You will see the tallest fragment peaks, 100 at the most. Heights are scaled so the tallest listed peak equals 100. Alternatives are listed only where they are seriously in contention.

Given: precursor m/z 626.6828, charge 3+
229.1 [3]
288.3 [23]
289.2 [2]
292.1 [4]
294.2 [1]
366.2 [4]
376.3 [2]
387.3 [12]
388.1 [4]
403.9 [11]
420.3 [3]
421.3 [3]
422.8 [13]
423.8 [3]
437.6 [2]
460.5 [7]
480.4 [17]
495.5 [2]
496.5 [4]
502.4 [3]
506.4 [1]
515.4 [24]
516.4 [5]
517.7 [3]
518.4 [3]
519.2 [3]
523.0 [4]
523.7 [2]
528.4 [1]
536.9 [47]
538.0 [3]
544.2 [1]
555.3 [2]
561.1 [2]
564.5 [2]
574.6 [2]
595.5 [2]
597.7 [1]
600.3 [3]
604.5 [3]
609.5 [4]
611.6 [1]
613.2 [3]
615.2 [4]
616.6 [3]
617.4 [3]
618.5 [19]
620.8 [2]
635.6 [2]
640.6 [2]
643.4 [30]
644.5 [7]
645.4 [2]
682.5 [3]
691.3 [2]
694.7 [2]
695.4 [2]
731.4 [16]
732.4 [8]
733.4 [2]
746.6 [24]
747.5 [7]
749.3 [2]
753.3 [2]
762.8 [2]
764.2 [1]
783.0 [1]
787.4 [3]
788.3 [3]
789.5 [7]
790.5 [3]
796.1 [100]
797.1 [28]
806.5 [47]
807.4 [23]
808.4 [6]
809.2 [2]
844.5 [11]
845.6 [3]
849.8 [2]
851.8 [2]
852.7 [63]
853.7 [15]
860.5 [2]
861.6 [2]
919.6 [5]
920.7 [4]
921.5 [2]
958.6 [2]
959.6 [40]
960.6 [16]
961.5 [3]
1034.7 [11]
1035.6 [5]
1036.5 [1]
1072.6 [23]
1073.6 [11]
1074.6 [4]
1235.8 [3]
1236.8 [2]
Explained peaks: y2 (288.3), y3 (387.3), y3 isotope (388.1), y6^2+ (403.9), b5^2+ (422.8), y7^2+ (460.5), b6^2+ (480.4), y4 (515.4), y4 isotope (516.4), b7^2+ (536.9), y9^2+ (574.6), b8^2+ or b3 (618.5), y5 (643.4), y5 isotope (644.5), b9^2+ (682.5), b4 (731.4), b4 isotope (732.4), b10^2+ (746.6), b11^2+ (796.1), y6 (806.5), y6 isotope (807.4), b5 (844.5), b5 isotope (845.6), b12^2+ (852.7), y7 (919.6), y7 isotope (920.7), b6 (959.6), b6 isotope (960.6), y8 (1034.7), y8 isotope (1035.6), b7 (1072.6), b7 isotope (1073.6), b8 (1235.8), b8 isotope (1236.8)
Sequence: (+229.16)-LDC(+57.02)LLDIYQQVLR (0.99)
PTMs: a TMT 6/10/11-plex tag on the N-terminus and carbamidomethylation on C3
Elemental formula: C81[13C]4H141N20[15N]O24S
Precursor error: -1.0 ppm
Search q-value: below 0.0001
Organism: Homo sapiens
Observed mass: 1877.027 Da
Stretches of unproven order: L1-L4

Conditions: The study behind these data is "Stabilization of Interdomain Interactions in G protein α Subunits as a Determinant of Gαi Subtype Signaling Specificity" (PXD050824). The sample is from Homo sapiens. On-bead tryptic digestion of proximity-labeled proteins, TMT 11-plex labeling, high-pH reversed-phase fractionation into eight fractions; nanoLC C18 50 cm, Orbitrap Fusion with multinotch SPS-MS3 quantitation. The digesting enzyme was trypsin. MS2 spectra: CID, acquired on Orbitrap Fusion. Fragments were measured at unit resolution, so match them within 0.5 m/z.